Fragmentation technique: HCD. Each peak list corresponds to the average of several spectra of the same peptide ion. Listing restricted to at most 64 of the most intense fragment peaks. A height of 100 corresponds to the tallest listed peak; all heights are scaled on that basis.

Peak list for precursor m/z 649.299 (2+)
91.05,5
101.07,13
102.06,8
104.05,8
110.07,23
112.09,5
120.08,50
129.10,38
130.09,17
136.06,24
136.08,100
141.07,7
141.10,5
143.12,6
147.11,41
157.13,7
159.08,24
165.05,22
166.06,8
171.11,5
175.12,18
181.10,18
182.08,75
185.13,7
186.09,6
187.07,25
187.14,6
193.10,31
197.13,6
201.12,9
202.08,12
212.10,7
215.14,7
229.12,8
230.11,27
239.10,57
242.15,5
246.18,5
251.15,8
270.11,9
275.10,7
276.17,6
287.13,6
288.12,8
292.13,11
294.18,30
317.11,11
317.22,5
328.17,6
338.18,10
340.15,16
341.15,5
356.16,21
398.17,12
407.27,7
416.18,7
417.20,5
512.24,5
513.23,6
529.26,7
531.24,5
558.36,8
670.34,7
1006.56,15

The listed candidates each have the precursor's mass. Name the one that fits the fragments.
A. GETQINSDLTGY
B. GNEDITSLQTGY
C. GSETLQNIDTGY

Answer: A

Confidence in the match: firm, 99%
Labelled peaks:
- Imm-Q, 101.07
- Imm-E, 102.06
- Imm-Y, 136.08
- a_2, 159.08
- y_1, 182.08
- b_2, 187.07
- y_2, 239.10
- b_3-H2O, 270.11
- b_3, 288.12
- int NSD, 317.11
- y_3, 340.15
- y_3 13C, 341.15
- b_4-H2O, 398.17
- b_4, 416.18
- int SDLT, 417.20
- b_5-NH3, 512.24
- b_5, 529.26